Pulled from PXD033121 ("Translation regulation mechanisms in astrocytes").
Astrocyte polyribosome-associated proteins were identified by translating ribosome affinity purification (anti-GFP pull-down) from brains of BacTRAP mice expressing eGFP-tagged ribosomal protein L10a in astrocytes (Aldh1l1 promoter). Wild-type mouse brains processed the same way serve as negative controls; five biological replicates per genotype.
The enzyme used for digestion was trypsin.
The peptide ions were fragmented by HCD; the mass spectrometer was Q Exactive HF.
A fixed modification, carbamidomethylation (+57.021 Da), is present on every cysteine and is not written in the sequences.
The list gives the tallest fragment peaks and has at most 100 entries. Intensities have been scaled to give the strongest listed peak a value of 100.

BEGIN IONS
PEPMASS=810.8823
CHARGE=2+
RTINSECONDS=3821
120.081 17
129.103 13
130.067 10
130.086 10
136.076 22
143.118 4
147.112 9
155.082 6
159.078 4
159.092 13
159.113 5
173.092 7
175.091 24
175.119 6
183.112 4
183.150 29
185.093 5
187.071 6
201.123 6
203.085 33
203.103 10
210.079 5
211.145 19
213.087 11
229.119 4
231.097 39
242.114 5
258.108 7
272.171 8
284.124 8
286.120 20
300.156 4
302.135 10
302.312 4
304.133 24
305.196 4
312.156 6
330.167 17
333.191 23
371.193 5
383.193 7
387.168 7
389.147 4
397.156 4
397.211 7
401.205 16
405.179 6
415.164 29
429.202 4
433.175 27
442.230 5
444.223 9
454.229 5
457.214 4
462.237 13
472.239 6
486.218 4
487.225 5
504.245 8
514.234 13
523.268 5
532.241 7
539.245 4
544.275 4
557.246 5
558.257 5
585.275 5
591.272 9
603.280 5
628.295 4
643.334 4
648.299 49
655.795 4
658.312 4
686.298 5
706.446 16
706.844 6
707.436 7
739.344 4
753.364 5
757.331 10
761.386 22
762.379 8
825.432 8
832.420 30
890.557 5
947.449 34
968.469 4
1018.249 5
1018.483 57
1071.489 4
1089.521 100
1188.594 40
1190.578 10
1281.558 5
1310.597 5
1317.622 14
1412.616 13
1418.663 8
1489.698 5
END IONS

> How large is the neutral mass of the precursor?
By the relation M = (m/z − 1.00728) × 2, M is 1619.750 Da.

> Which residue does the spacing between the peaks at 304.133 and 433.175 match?
The distance between the peaks is 129.042, which fits the residue mass of glutamate (E), 129.043.

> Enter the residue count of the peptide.
Residue count: 15.

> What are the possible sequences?
MATEVAADALGEEWK (high)

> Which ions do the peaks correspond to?
m/z 129.10: y1-H2O
m/z 130.09: y1-NH3
m/z 147.11: y1
m/z 155.08: AT-H2O internal
m/z 159.08: AD-CO internal
m/z 159.09: W immonium
m/z 173.09: AT internal
m/z 175.09: a2
m/z 187.07: AD internal
m/z 201.12: EV-CO internal
m/z 203.09: b2
m/z 203.10: TE-CO internal
m/z 213.09: TE-H2O internal
m/z 229.12: EV internal
m/z 231.10: TE internal
m/z 258.11: AAD internal
m/z 284.12: ATE-H2O internal
m/z 286.12: b3-H2O
m/z 300.16: EVA internal
m/z 302.14: ATE internal
m/z 304.13: b3
m/z 312.16: TEV-H2O internal
m/z 330.17: TEV internal
m/z 333.19: y2
m/z 371.19: EVAA internal
m/z 401.21: ATEV internal
m/z 405.18: a4
m/z 415.16: b4-H2O
m/z 433.18: b4
m/z 444.22: y3-H2O
m/z 462.24: y3
m/z 504.25: a5
m/z 514.23: b5-H2O
m/z 532.24: b5
m/z 585.28: b6-H2O
m/z 591.27: y4
m/z 603.28: b6
m/z 648.30: y5
m/z 761.39: y6
m/z 832.42: y7
m/z 947.45: y8
m/z 1018.48: y9
m/z 1089.52: y10
m/z 1188.59: y11
m/z 1317.62: y12
m/z 1418.66: y13
m/z 1489.70: y14

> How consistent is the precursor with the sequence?
Theory gives m/z 810.8823; the error is then 0.0 ppm.

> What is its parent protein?
Small ribosomal subunit protein eS6 (Rps6, P62754), residues 32 to 46.

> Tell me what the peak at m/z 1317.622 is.
That peak, m/z 1317.622, is y12: the last 12 residues (EVAADALGEEWK), charge 1+.